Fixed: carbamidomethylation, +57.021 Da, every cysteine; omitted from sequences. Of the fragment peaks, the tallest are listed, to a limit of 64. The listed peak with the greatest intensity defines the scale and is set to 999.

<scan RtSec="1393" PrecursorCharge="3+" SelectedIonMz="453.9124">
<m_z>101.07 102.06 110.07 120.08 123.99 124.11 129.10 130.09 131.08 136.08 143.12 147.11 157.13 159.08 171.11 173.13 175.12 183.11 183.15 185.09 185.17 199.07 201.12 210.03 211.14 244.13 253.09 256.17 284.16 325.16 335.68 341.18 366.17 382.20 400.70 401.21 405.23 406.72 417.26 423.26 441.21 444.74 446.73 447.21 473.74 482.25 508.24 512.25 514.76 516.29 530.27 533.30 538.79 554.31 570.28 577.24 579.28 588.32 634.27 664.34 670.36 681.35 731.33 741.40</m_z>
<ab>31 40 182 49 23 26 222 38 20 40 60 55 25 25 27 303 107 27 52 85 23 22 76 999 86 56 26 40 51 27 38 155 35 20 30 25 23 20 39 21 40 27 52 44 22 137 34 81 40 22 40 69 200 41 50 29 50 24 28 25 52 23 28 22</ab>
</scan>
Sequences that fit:
1. [Acetyl]-AAVLASNHHGKGR - 99%
Modifications: acetylation on the N-terminus | Elemental formula: C57H94N22O17 | Mass error: -1.0 ppm | Intensity explained: 23% | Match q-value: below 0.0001 | From protein: Uricase (Esi_0384_0022, D8LM50) | Position in protein: 2-14 | Organism: Ectocarpus siliculosus | Measured neutral mass: 1358.715 Da | Order taken from the database: A1-A2, S6-H8, G10-G12
Identified fragments: 175.12: y(1), 417.26: y(4), 554.31: y(5), 446.73: y(8)++, 482.25: y(9)++, 538.79: y(10)++, 588.32: y(11)++, 185.09: b(2), 284.16: b(3), 473.74: y(9)-NH3++, 530.27: y(10)-NH3++, 256.17: a(3), 110.07: Imm-H

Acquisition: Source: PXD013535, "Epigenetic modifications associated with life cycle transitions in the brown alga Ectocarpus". The biological material was derived from Ectocarpus siliculosus. The sample: strain: Ec32; material: histones from isolated nuclei; extract: acid-extracted histones, SDS-PAGE gel band, protease digest. Peptides were produced with trypsin as the protease. Instrument: Q Exactive HF-X (fragmentation by HCD).